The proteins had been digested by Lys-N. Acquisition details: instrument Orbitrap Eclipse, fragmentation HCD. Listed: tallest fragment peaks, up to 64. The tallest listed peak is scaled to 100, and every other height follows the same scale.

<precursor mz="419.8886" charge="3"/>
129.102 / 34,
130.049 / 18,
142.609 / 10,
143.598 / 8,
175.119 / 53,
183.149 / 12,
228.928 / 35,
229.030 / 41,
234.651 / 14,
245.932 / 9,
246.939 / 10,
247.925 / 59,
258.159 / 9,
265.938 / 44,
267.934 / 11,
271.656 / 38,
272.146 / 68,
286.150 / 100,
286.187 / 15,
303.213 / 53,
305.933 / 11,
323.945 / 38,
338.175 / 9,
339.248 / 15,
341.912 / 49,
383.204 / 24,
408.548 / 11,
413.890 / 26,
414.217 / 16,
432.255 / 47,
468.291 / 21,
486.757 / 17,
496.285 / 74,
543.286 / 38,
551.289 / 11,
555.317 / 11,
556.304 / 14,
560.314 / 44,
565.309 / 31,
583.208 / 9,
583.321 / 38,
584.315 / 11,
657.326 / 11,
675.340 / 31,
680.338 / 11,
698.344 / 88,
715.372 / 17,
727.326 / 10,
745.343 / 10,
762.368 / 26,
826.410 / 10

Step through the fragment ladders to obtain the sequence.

The precursor sits at m/z 419.8886 with charge 3+, so the neutral mass is 1256.644 Da.

From the C-terminus, the y series, with water plus one proton (19.018) as its origin:
y1 175.119: +156.101 = R
y2 303.213: +128.094 = K
y3 432.255: +129.042 = E
y4 560.314: +128.059 = Q
y5 675.340: +115.026 = D
y6 762.368: +87.028 = S
The gap from the last y ion to the whole peptide (MH+) is 495.28, which corresponds to unidentified residues

b ladder (N-terminus first), start = proton (1.007):
b1 130.049: +129.042 = maybe E
b2 286.150: +156.101 = R
b3 383.204: +97.054 = P
b4 496.285: +113.081 = L/I
b5 583.321: +87.036 = S
b6 698.344: +115.023 = D
b7 826.410: +128.066 = Q
Remaining mass between the last b ion and MH+ - H2O: 413.23 = unidentified residues

Result: (129.042 Da)RPLSDQEKR, incomplete where a mass is shown. Read L as L or I.

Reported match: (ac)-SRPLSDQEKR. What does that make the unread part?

(ac)-S accounts for the 129.042 gap (calc. 129.043).
Peptide mass: 1256.647 Da (calculated).

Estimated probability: 0.99
Matched peaks: b1 at 130.049, y2-NH3 2+ at 143.598, y1 at 175.119, a2 at 258.159, y4-H2O 2+ at 271.656, y4-NH3 2+ at 272.146, b2 at 286.150, y2-NH3 at 286.187, y2 at 303.213, y5 2+ at 338.175, b3 at 383.204, precursor-H2O 3+ at 413.890, precursor-NH3 3+ at 414.217, y3 at 432.255, a4 at 468.291, y8 2+ at 486.757, b4 at 496.285, y4-NH3 at 543.286, y4 at 560.314, b5-H2O at 565.309, b5 at 583.321, y5-H2O at 657.326, y5 at 675.340, b6-H2O at 680.338, b6 at 698.344, y6-NH3 at 745.343, y6 at 762.368, b7 at 826.410